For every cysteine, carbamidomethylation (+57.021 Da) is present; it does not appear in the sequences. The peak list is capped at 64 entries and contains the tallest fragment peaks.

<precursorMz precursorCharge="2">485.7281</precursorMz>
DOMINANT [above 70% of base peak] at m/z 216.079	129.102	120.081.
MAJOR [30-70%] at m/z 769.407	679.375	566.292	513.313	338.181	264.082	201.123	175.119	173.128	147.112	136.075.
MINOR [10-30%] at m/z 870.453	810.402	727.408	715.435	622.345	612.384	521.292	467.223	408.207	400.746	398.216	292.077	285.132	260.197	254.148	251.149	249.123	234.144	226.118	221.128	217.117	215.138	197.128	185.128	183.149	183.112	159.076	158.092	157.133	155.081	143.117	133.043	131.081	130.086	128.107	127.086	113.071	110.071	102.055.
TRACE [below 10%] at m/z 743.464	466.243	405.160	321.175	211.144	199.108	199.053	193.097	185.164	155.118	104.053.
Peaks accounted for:
102.055,imm E
104.053,imm M
133.043,a1
136.075,imm Y
158.092,y1-NH3
175.119,y1
264.082,a2
292.077,b2
338.181,y2
405.160,b3
467.223,y3
566.292,y4
679.375,y5
Possible peptides: {"CMLVEYR": "99%"}
Modified residues: only the fixed ones; Theoretical neutral mass: 969.4412 Da; Mass error: +0.5 ppm; Matched intensity: 24%; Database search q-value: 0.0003; Precursor neutral mass: 969.442 Da; Cleavage: one end was not made by the enzyme

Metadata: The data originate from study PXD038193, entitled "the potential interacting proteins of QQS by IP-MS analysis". The material is from Arabidopsis thaliana. Sample conditions: material: anthers; time: flower stage 12-15; genotype: wild type; extract: anti-FLAG immunoprecipitation. Digestion protease: trypsin. These are HCD spectra acquired on LTQ.